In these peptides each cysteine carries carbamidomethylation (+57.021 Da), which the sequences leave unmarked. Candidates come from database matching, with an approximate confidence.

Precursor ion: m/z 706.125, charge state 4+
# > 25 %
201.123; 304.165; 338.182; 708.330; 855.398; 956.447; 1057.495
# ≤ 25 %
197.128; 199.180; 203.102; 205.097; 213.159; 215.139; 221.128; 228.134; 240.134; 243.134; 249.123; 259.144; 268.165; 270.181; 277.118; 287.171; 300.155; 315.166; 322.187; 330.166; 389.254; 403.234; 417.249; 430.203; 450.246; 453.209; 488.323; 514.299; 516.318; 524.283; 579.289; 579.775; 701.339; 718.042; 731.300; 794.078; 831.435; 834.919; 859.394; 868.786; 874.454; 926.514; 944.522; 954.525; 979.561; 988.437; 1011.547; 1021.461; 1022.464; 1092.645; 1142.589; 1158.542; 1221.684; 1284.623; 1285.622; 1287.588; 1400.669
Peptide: SIELIDDRIVGPIIEGLEKYDDYR, highly likely
Modified residues: none; Share of listed intensity explained: 35%; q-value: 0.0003; From protein: Proposed homoserine kinase (Cthe_1292, A3DEZ5); Protein positions: 315-338; Organism: Acetivibrio thermocellus; Stretches of unproven order: S1-I2, L4-I13, G16-L17, Y20-D21, Y23-R24
Explained peaks: y2 338.18, y3 453.21, y5 731.30, y6 859.39, y6 2+ 430.20, y7 988.44, y9 1158.54, y9 2+ 579.78, y10 1287.59, y11 1400.67, y21 3+ 831.44, y22 3+ 874.45, b2 201.12, b3 330.17, int. GPI 268.17, int. IVG 270.18, int. IEG 300.16
Another precursor seems to contribute: FGVIVGSGIGGITTFEEQFR, charge 3, m/z 705.37; its peaks: b2 205.10, b3 304.17, y2 322.19, b4 417.25, y3 450.25, b5 516.32, y4 579.29, y5 708.33, y6 855.40, b11 944.52, y7 956.45, y8 1057.50, y11 1284.62

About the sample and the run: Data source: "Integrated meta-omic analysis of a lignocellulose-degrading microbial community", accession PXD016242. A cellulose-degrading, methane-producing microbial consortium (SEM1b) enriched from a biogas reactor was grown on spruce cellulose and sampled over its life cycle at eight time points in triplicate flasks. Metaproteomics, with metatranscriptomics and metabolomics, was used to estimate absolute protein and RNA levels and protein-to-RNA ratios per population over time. Conditions of this sample: organism: SEM1b microbial consortium (Ruminiclostridium thermocellum, Coprothermobacter proteolyticus, Methanothermobacter thermautotrophicus and others); material: cells from culture; medium: spruce cellulose medium; time: 23 h. Digestion enzyme: trypsin. The measurements used Q Exactive as the mass spectrometer and HCD for fragmentation.